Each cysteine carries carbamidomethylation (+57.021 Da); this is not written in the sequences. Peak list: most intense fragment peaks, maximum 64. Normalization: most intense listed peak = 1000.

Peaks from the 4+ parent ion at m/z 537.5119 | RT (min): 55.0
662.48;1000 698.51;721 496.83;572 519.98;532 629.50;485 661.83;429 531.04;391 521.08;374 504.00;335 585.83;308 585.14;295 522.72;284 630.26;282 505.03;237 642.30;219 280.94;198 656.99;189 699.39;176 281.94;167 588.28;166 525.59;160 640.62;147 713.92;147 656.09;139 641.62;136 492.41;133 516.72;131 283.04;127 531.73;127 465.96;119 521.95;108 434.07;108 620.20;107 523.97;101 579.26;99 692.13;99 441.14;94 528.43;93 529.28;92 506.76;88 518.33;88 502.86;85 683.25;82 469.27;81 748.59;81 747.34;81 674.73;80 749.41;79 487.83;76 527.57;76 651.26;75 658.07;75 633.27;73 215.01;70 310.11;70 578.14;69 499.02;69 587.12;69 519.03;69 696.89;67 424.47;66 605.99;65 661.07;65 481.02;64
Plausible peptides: unassigned

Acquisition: Protease used: trypsin. The experiment used CID for fragmentation. MS2 resolution: low (0.5 m/z tolerance).